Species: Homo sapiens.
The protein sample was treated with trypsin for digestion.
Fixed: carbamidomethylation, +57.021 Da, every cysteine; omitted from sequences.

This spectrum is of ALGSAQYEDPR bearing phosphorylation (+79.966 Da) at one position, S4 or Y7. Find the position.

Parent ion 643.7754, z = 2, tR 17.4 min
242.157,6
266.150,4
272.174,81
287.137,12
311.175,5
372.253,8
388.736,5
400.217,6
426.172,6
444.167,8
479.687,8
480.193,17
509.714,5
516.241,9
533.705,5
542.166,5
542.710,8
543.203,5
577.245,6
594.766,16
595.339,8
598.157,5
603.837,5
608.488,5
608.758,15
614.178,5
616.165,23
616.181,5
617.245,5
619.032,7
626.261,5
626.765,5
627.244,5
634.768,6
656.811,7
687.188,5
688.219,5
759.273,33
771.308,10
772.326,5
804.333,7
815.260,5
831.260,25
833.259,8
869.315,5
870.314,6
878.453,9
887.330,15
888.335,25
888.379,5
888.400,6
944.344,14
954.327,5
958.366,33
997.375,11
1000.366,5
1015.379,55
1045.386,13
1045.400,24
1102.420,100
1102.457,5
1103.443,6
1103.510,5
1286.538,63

The modification resides on Y7; written in full, ALGSAQY(+79.97)EDPR. y5 at 759.273, y6 at 887.330 and y7 at 958.366 will fit Y7 but will not fit S4.

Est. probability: 99%
Assignments: 272.174 y2; 516.241 y4; 759.273 y5; 887.330 y6; 444.167 y6^2; 958.366 y7; 479.687 y7^2; 1045.400 y8; 1102.420 y9; 400.217 b5; 771.308 b7; 1015.379 b9; 869.315 y6-H2O; 542.710 y9-H2O^2; 543.203 y9-NH3^2; 311.175 b4-H2O; 997.375 b9-H2O; 634.768 prec-H2O^2; 1286.538 prec; 287.137 internal SAQ; 616.165 internal QY(+79.97)ED